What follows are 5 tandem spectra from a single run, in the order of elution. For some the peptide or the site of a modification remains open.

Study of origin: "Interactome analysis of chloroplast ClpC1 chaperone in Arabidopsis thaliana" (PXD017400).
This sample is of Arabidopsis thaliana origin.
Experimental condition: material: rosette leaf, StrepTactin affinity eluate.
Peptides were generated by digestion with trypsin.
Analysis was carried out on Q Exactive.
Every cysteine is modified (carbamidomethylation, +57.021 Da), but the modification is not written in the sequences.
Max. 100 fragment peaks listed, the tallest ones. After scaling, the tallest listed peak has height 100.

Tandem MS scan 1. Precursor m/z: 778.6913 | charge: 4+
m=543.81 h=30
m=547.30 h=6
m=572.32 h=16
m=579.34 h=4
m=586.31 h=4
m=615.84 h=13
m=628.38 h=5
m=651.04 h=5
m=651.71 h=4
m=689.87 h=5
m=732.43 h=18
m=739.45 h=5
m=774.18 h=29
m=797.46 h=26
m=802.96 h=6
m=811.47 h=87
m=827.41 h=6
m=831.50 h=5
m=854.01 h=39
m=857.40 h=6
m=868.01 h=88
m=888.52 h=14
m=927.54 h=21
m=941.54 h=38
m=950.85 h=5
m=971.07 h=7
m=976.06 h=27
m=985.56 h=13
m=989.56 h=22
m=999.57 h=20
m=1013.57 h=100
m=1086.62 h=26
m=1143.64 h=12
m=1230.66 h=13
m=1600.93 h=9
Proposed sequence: ARVGLKNPNRPIASFIFSGPTGVGKSELAK
Probability: 90%
Competing matches: -
Modified residues: none; Observed mass: 3110.736 Da
Matched peaks:
y11++: 543.81
y5: 547.30
y12++: 572.32
y13++: 615.84
y7: 732.43
b7: 739.45
parent-H2O++++: 774.18
b15-NH3++: 802.96
b15++: 811.47
y8: 831.50
b16++: 868.01
y9: 888.52
b17++: 941.54
b18-H2O++: 976.06
y10: 989.56
b19++: 1013.57
y11: 1086.62
y12: 1143.64
y13: 1230.66

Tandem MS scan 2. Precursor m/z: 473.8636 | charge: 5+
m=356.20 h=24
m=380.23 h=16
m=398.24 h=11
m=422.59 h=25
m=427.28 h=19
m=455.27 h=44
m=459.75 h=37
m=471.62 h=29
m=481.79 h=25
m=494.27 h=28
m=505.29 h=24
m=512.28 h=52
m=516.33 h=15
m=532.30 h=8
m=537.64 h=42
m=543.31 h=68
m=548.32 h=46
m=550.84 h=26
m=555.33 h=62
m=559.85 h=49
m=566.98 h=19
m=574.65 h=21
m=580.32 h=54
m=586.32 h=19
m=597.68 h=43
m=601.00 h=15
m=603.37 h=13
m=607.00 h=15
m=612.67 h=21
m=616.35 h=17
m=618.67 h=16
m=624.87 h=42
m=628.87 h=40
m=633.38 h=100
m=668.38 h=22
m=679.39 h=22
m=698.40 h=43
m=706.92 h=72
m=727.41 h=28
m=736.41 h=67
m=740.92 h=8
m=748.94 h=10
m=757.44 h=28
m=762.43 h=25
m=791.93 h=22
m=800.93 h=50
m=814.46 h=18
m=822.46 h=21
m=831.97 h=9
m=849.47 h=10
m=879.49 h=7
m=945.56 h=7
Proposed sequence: no confident match
Observed mass: 2364.282 Da

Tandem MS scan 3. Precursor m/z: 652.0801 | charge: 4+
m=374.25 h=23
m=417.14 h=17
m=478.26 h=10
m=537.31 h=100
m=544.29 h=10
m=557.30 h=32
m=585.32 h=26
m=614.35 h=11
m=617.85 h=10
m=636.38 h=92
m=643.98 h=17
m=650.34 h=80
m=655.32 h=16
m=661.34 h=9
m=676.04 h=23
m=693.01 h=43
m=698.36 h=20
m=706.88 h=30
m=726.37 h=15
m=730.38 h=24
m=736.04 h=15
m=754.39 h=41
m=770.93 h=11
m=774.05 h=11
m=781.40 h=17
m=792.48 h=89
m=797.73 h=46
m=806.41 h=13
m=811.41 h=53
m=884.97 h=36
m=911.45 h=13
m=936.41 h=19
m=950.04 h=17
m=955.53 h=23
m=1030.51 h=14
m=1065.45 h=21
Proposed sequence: [+42.0106]-MDQYEKVEKIGEGTYGVVYKAR
Probability: 98%
Competing matches: -
Modified residues: acetylation on the N-terminus; Observed mass: 2604.291 Da
Matched peaks:
y3: 374.25
b3: 417.14
y8++: 478.26
y4: 537.31
y10++: 557.30
y5: 636.38
y12++: 650.34
y18+++: 676.04
y13-NH3++: 698.36
y13++: 706.88
y19+++: 730.38
y14++: 770.93
y7: 792.48
y21+++: 811.41
y16++: 884.97
b7: 936.41
y8: 955.53
b8: 1065.45

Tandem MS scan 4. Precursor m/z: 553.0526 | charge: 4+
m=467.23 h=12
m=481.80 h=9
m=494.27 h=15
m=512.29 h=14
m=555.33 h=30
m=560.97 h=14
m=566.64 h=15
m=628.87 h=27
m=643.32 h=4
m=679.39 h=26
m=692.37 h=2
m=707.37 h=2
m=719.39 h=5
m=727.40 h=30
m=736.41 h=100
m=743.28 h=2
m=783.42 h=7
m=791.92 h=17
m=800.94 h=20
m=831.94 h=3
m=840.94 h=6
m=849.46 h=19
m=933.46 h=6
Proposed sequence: QAVVNPENTFFSVKRFIGR
Probability: 90%
Competing matches: -
Modified residues: none; Observed mass: 2208.181 Da
Matched peaks:
y8++: 481.80
b5-H2O: 494.27
b5: 512.29
y9++: 555.33
y14+++: 566.64
y10++: 628.87
y11++: 679.39
y12-H2O++: 727.40
y12++: 736.41
y13-H2O++: 791.92
y13++: 800.94
y14-NH3++: 840.94
y14++: 849.46

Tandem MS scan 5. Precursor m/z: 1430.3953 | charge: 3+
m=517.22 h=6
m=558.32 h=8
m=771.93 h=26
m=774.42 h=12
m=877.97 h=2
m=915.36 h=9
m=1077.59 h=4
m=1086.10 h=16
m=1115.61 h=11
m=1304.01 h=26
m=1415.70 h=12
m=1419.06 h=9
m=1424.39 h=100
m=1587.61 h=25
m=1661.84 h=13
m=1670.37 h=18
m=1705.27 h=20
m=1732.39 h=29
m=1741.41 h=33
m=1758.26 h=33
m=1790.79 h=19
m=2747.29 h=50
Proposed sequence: YTDESLVAAAQLSYQYISDRFLPDKAIDLIDEAGSRVR
Probability: 60%
Competing matches: -
Observed mass: 4288.164 Da
Matched peaks:
y10++: 558.32
y14++: 771.93
y7: 774.42
y16++: 877.97
y19-NH3++: 1077.59
y19++: 1086.10
y10: 1115.61
y35+++: 1304.01
parent-H2O+++: 1424.39
y29-NH3++: 1661.84
y29++: 1670.37
y31-H2O++: 1732.39
y31++: 1741.41
b24: 2747.29